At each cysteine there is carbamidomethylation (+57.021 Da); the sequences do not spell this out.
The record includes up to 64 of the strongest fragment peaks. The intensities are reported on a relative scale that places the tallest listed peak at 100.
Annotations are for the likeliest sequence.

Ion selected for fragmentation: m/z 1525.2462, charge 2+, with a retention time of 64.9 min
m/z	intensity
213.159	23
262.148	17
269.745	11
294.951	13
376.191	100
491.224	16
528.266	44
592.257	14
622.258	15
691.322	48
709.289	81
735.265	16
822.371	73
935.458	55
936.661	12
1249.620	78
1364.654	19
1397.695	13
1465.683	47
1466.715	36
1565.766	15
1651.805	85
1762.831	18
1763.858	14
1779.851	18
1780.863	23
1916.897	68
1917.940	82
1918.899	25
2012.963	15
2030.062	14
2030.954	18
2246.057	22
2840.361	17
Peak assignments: 213.159 -> b2; 262.148 -> y2; 376.191 -> y3; 491.224 -> y4; 622.258 -> y5; 691.322 -> b6; 709.289 -> y6; 822.371 -> y7; 935.458 -> y8; 1249.620 -> y11; 1364.654 -> y12; 1397.695 -> b12; 1465.683 -> y13; 1466.715 -> b13-H2O; 1565.766 -> b14-H2O; 1651.805 -> y15; 1762.831 -> y16-NH3; 1779.851 -> y16; 1780.863 -> y16 iso1; 1916.897 -> y17; 2012.963 -> y18-NH3
Putative peptide: VLYDAEISQIHQSVTDTNVILSMDNSR picked at isotope +1 (90%)
Modifications: none | Matched intensity: 74% | Backbone bonds with an ion: 15 of 26 | Protein match: Keratin, type II cytoskeletal 2 epidermal (KRT2, P35908) | Location: 315-341 | Neutral mass: 3048.478 Da (M+1 peak) | Order not fixed by the main ion series: V1-L2, Y3-E6, I7-I10, S13-V14, T17-V19, S26-R27

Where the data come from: Taxon: Homo sapiens. Sample details: strain: HEK293; material: NOX4 co-immunoprecipitate from cell lysate; treatment: bait: anti-NOX4 antibody; mixed: NOX4 overexpressing versus control HEK293 cells; fraction: gel slice 04. enzyme=trypsin. Dissociation method: HCD.